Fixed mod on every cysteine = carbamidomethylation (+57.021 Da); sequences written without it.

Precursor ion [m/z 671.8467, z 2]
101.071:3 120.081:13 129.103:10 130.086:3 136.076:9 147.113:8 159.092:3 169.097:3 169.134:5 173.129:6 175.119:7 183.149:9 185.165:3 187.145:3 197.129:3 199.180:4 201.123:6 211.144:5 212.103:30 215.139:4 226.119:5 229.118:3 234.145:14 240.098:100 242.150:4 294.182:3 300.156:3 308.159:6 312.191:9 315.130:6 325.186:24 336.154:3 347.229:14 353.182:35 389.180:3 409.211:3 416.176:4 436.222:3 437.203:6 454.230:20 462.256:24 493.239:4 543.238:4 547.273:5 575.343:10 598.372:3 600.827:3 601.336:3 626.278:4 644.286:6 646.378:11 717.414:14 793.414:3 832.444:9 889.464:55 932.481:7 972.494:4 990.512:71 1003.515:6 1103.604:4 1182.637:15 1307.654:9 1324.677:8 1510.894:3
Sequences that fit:
1) [Formyl]-NPLTGDAAIDLSK, probability 0.90
Mods: formylation on the N-terminus; Formula: C57H95N15O22; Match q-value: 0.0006; Protein: Dihydroxyacetone kinase (SMACR_02626, A0A8S9A4M4); Species: Sordaria macrospora; Observed mass: 1341.679 Da
Marked peaks: 240.098: b2+; 990.512: y10+; 889.464: y9+; 353.182: b3+; 212.103: a2+; 325.186: a3+; 462.256: y4+; 454.230: b4+; 1182.637: y12-H2O+; 347.229: y3+; 717.414: y7+; 234.145: y2+; 646.378: y6+; 129.103: y1-H2O+; 575.343: y5+; 832.444: y8+; 183.149: internal PL-CO; 312.191: internal PLT; 147.113: y1+; 201.123: internal LS; 173.129: internal LS-CO; 315.130: internal GDAA; 437.203: b4-NH3+; 211.144: internal PL; 1103.604: y11+; 215.139: internal LT; 626.278: b6+; 493.239: b5-H2O+; 972.494: y10-H2O+; 600.827: y12++; 229.118: internal ID; 294.182: internal PLT-H2O; 187.145: internal LT-CO; 436.222: b4-H2O+; 197.129: internal LT-H2O; 336.154: b3-NH3+; 130.086: y1-NH3+; 300.156: internal AID

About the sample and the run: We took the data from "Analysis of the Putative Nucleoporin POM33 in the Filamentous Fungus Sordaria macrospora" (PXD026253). Sample organism: Sordaria macrospora. The sample: material: mycelium; medium: biomalt maize medium (BMM), liquid; time: 3 days growth; extract: anti-TagRFP-T pulldown, in-gel tryptic digest. Peptides were generated by digestion with trypsin. Mass spectrometer: Q Exactive HF. The software merged each recognised isotope cluster into one peak at charge 1.